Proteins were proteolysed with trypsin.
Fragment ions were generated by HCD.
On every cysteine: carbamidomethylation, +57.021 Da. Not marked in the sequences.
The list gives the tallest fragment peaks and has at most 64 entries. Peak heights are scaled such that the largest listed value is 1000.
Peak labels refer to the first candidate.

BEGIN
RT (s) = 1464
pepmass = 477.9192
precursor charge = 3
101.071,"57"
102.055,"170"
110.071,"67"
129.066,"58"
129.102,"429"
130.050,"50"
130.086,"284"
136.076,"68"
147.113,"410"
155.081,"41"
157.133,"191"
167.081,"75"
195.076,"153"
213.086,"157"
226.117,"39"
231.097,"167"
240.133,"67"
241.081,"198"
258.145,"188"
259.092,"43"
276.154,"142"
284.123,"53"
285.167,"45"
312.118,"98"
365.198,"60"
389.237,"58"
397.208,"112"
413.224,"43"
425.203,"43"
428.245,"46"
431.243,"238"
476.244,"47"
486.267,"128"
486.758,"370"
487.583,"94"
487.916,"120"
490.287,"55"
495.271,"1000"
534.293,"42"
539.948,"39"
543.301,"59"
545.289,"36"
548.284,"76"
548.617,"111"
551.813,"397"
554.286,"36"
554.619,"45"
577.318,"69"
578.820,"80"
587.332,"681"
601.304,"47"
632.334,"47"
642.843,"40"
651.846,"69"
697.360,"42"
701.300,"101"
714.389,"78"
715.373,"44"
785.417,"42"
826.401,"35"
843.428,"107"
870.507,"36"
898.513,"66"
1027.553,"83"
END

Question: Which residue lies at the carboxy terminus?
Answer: Lysine (K)

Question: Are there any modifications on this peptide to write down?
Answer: None.

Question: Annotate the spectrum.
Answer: 147.113 -> y1; 276.154 -> y2; 389.237 -> y3; 490.287 -> y4; 577.318 -> y5; 431.243 -> y7²⁺; 495.271 -> y8²⁺; 551.813 -> y9²⁺; 587.332 -> y10²⁺; 259.092 -> b2; 129.102 -> y1-H2O; 130.086 -> y1-NH3; 258.145 -> y2-H2O; 486.267 -> y8-H2O²⁺; 486.758 -> y8-NH3²⁺; 543.301 -> y9-NH3²⁺; 578.820 -> y10-NH3²⁺; 642.843 -> y11-H2O²⁺; 241.081 -> b2-H2O; 312.118 -> b3-H2O; 425.203 -> b4-H2O; 102.055 -> a1; 231.097 -> a2; 285.167 -> internal QR; 413.224 -> internal QRQ; 101.071 -> imm. Q

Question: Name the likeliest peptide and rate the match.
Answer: EEAIQRQSTLEK, 99%

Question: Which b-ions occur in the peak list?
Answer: b2.

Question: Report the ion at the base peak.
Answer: You are looking at y8²⁺ at m/z 495.271, which corresponds to the last 8 residues (QRQSTLEK), charge 2+.